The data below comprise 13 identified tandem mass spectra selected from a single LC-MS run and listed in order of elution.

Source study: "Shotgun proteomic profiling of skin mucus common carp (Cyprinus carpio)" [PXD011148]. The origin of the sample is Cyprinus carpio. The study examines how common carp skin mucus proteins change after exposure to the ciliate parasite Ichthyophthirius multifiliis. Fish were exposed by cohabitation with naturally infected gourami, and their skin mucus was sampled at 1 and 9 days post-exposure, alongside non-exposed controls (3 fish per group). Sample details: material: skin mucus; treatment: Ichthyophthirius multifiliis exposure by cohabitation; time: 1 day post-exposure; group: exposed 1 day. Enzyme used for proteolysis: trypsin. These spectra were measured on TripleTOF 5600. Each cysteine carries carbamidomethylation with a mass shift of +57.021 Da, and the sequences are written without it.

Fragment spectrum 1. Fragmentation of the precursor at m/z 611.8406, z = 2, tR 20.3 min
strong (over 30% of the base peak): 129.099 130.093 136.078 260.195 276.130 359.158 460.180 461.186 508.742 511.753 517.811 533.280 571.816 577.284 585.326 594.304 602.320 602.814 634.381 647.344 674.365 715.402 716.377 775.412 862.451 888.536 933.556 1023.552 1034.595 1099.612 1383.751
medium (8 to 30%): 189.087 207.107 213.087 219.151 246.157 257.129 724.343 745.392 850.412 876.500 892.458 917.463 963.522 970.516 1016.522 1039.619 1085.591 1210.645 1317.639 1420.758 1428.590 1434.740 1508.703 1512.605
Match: TSTGNKVFGALK (prob. 0.90)
Assignments: y2+ (260.195), y6+ (634.381), y9+ (933.556), y10+ (1034.595), y10++ (517.811), b2+ (189.087), b9+ (892.458)

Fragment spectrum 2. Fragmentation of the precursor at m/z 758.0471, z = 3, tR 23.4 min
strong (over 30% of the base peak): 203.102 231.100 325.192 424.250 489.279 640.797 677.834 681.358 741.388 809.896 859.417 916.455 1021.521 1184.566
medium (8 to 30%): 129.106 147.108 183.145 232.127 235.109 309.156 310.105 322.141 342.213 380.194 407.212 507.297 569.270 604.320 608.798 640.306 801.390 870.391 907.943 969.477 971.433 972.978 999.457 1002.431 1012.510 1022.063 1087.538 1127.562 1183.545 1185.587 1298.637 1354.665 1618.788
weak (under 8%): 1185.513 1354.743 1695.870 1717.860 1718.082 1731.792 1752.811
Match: TEPLNVTYGIGKEEHDKEGR (prob. 0.99)
Assignments: y4+ (489.279), y7+ (870.391), y8+ (999.457), y9+ (1127.562), y10+ (1184.566), y12+ (1354.665), y12++ (677.834), y14+ (1618.788), y14++ (809.896), y15+ (1717.860), y15++ (859.417), y16++ (916.455), y17++ (972.978), y18++ (1021.521), b2+ (231.100), y14-NH3++ (801.390), y16-NH3++ (907.943), y18-H2O++ (1012.510), a2+ (203.102), int TYG (322.141)

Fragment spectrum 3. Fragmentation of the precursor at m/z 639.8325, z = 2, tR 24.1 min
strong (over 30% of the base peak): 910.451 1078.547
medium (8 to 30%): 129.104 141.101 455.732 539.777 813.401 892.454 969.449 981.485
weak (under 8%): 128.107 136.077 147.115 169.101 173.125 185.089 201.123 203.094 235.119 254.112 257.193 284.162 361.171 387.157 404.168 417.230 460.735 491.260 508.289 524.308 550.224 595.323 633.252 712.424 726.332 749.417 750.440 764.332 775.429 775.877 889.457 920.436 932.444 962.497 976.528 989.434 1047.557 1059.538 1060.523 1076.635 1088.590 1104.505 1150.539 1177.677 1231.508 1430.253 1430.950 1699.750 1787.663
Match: VTPAPSSDYTLK (prob. 0.99)
Assignments: y1+ (147.115), y4+ (524.308), y7+ (813.401), y8+ (910.451), y8++ (455.732), y9+ (981.485), y10+ (1078.547), y10++ (539.777), b2+ (201.123), y8-H2O+ (892.454), y10-H2O+ (1060.523), imm(Y) (136.077)

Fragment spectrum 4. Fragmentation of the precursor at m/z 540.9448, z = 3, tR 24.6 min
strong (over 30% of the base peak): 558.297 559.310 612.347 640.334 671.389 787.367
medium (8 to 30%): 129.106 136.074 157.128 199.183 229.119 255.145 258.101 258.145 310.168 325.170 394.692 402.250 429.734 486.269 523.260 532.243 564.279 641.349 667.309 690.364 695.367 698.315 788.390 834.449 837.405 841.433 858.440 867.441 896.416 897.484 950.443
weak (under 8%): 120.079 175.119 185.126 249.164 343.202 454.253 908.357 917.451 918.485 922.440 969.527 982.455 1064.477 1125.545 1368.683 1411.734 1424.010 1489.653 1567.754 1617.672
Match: RPAESVM(+15.99)YLSQAPR (prob. 0.90)
Assignments: y1+ (175.119), y5+ (558.297), y6+ (671.389), y7+ (834.449), b6+ (640.334), b7+ (787.367), b8+ (950.443), y2-NH3+ (255.145), b5-H2O+ (523.260), a6+ (612.347), a8+ (922.440), imm(Y) (136.074)

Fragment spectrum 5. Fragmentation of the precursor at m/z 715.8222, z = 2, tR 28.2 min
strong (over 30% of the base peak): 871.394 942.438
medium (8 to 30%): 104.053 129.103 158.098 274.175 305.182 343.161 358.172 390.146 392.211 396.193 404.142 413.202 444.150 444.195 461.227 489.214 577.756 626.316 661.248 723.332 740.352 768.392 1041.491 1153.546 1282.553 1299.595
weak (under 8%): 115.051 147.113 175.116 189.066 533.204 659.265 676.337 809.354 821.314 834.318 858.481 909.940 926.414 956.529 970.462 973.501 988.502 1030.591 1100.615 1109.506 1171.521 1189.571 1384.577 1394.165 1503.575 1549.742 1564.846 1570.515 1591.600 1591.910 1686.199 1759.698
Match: MGSNVAMNSFSTGK (prob. 0.99)
Assignments: y1+ (147.113), y3+ (305.182), y4+ (392.211), y6+ (626.316), y7+ (740.352), y8+ (871.394), y9+ (942.438), y10+ (1041.491), y13+ (1299.595), b2+ (189.066), b4+ (390.146), b5+ (489.214), y1-H2O+ (129.103), y7-NH3+ (723.332), y13-NH3+ (1282.553), int GSNV (358.172), imm(M) (104.053)

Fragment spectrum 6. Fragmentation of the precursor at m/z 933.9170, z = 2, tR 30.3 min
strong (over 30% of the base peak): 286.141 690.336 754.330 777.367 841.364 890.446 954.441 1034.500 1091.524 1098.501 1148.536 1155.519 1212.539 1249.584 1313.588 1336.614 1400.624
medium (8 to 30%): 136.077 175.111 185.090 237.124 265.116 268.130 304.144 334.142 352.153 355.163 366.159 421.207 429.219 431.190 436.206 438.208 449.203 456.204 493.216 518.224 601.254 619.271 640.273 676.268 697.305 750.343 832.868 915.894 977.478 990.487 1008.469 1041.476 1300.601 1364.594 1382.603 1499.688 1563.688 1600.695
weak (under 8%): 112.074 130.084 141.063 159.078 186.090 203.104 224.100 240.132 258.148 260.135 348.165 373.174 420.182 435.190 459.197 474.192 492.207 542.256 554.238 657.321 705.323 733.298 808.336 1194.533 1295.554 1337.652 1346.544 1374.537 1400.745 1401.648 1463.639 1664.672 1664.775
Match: TTTYSTGGGSLSGGFGGGM(+15.99)R (prob. 0.99)
Assignments: y4+ (436.206), y5+ (493.216), y7+ (697.305), y8+ (754.330), y9+ (841.364), y10+ (954.441), y11+ (1041.476), y12+ (1098.501), y13+ (1155.519), y14+ (1212.539), y15+ (1313.588), y16+ (1400.624), y17+ (1563.688), y18++ (832.868), b2+ (203.104), b3+ (304.144), b5+ (554.238), y5-CH4SO+ (429.219), y8-CH4SO+ (690.336), y9-CH4SO+ (777.367), y10-CH4SO+ (890.446), y11-CH4SO+ (977.478), y12-CH4SO+ (1034.500), y13-CH4SO+ (1091.524), y14-CH4SO+ (1148.536), y14-H2O+ (1194.533), y15-CH4SO+ (1249.584), y15-H2O+ (1295.554), y16-CH4SO+ (1336.614), y16-H2O+ (1382.603), y17-CH4SO+ (1499.688), b2-H2O+ (185.090), b3-H2O+ (286.141), b4-H2O+ (449.203), b9-H2O+ (808.336), b11-H2O+ (1008.469), a2+ (175.111), int TG (159.078), int TY-CO (237.124), int TY (265.116), imm(Y) (136.077)

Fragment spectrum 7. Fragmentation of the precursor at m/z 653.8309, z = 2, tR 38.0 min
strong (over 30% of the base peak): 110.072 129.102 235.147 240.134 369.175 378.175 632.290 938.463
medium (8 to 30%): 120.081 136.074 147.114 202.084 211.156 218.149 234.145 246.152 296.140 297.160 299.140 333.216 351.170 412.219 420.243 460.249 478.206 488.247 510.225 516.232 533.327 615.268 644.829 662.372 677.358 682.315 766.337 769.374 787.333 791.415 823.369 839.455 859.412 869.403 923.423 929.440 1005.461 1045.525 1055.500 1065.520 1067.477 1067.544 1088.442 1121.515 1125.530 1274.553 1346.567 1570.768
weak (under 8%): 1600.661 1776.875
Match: (-17.03)-QKEFEELSVSK (prob. 0.99)
Assignments: y1+ (147.114), y2+ (234.145), y3+ (333.216), y4+ (420.243), y5+ (533.327), y6+ (662.372), y7+ (791.415), y9+ (1067.544), b2+ (240.134), b3+ (369.175), y1-H2O+ (129.102), b3-H2O+ (351.170), b7-H2O+ (869.403), b9-H2O+ (1055.500), prec-H2O++ (644.829), imm(F) (120.081)

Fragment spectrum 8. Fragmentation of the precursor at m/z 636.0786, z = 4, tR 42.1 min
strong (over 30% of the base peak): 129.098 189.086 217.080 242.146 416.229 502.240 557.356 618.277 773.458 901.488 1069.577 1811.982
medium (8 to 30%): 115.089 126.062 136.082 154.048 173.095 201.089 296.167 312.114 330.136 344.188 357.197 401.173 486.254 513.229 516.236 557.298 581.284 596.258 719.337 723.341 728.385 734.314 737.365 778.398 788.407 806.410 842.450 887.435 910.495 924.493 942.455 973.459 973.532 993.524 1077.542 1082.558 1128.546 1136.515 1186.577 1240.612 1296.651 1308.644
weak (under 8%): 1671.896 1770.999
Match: SEAEEAIKDLNGSKPAGASEPITVK (prob. 0.90)
Assignments: y5+ (557.356), y9+ (901.488), y11+ (1069.577), y15++ (728.385), y17++ (842.450), y18+ (1811.982), b2+ (217.080), b9+ (973.459), a2+ (189.086), int PAGASE (513.229)

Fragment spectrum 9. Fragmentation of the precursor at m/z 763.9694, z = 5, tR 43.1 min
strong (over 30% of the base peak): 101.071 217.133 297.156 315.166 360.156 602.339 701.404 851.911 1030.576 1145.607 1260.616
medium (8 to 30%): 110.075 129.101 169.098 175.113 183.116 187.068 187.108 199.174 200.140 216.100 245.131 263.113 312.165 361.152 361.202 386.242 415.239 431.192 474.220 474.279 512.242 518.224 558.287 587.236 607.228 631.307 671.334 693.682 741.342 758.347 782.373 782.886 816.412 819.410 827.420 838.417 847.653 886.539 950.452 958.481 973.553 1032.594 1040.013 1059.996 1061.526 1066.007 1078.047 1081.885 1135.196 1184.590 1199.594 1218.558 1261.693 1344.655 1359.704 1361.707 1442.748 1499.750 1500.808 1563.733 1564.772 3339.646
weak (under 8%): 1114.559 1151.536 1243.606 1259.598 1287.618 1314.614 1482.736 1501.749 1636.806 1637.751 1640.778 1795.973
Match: VSQVPFDASSLHSNKTM(+15.99)AAQHGM(+15.99)VDDGSGKVQIWR (prob. 0.90)
Assignments: y2+ (361.202), y3+ (474.279), y4+ (602.339), y5+ (701.404), y7+ (886.539), y8+ (973.553), y9+ (1030.576), y10+ (1145.607), y11+ (1260.616), y12+ (1359.704), y14+ (1563.733), y14++ (782.373), y17++ (950.452), b2+ (187.108), b3+ (315.166), y11-NH3+ (1243.606), y14-CH4SO+ (1499.750), y15-CH4SO+ (1636.806), b2-H2O+ (169.098), b3-H2O+ (297.156), b11-NH3+ (1114.559), int PFD (360.156), int PFDA (431.192), int PFDAS (518.224), imm(Q) (101.071)

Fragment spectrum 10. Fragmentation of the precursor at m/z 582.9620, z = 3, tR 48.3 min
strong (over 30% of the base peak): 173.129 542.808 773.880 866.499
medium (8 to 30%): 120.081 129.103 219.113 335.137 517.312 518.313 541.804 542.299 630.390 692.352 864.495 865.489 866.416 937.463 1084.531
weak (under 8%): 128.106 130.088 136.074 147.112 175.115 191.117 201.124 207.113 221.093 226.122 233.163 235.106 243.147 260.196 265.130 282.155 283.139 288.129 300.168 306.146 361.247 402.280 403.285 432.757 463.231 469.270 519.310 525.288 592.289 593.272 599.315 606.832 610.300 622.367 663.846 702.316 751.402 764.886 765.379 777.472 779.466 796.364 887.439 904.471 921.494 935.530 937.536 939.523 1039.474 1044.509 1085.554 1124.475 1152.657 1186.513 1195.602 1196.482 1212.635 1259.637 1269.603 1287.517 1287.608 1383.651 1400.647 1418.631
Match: SIYGNKFADENFTLK (prob. 0.99)
Assignments: y1+ (147.112), y2+ (260.196), y3+ (361.247), y5+ (622.367), y6+ (751.402), y7+ (866.416), y8+ (937.463), y9+ (1084.531), y10+ (1212.635), y11++ (663.846), y12++ (692.352), y13++ (773.880), b2+ (201.124), y1-H2O+ (129.103), y1-NH3+ (130.088), y10-NH3+ (1195.602), y13-H2O++ (764.886), y13-NH3++ (765.379), a2+ (173.129), int GNK (300.168), int YGN (335.137), int YGNK (463.231), imm(F) (120.081), imm(Y) (136.074)

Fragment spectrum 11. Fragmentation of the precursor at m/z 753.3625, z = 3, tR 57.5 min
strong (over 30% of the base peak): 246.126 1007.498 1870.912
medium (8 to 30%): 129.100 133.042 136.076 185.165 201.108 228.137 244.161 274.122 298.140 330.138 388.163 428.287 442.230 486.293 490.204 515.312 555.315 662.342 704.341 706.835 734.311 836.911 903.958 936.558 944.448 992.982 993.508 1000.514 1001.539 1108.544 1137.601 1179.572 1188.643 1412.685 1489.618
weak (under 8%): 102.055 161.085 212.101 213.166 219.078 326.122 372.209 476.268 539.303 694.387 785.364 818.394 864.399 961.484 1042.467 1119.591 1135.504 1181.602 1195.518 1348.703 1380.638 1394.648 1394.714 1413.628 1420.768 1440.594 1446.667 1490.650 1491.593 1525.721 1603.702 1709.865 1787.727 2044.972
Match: CINPTFICDHPQIM(+15.99)SPLAK (prob. 0.99)
Assignments: y4+ (428.287), y5+ (515.312), y6+ (662.342), y10+ (1137.601), y12+ (1412.685), y12++ (706.835), y13+ (1525.721), y14++ (836.911), y16+ (1870.912), y17++ (992.982), b2+ (274.122), b3+ (388.163), y10-H2O+ (1119.591), y12-H2O+ (1394.648), y15-CH4SO+ (1709.865), a1+ (133.042), a2+ (246.126), int PTFICD (734.311)

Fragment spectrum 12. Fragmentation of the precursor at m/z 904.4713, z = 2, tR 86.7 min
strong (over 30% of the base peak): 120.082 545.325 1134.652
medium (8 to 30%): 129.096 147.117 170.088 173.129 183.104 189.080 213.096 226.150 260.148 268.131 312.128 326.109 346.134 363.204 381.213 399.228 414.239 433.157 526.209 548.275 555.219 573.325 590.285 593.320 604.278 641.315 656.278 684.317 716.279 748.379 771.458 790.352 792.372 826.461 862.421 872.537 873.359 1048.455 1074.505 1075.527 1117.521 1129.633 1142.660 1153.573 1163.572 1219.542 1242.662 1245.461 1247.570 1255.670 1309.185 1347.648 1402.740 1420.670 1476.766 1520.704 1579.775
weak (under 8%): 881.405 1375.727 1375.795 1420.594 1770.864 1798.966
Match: STEDQLFDTLIPTSIK (prob. 0.90)
Assignments: y5+ (545.325), y8+ (872.537), y10+ (1134.652), y12+ (1375.795), b4+ (433.157), b6-H2O+ (656.278), int IPTS (399.228), imm(F) (120.082)

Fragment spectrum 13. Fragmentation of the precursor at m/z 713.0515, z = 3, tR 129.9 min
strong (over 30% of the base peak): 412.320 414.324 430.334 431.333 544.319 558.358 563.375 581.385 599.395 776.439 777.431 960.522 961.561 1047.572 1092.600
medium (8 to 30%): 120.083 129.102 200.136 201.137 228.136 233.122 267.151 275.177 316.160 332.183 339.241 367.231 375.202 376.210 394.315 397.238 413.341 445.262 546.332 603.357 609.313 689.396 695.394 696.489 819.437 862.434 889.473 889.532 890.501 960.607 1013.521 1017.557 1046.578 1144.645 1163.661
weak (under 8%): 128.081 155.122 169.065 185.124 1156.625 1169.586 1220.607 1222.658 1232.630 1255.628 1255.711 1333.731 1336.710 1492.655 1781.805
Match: NIFFSPVGIAMALSMLAVGAK (prob. 0.90)
Assignments: y6+ (558.358), y7+ (689.396), y8+ (776.439), y9+ (889.532), y9++ (445.262), b2+ (228.136), b3+ (375.202), b5+ (609.313), b8+ (862.434), b10+ (1046.578), y1-H2O+ (129.102), a2+ (200.136), imm(F) (120.083)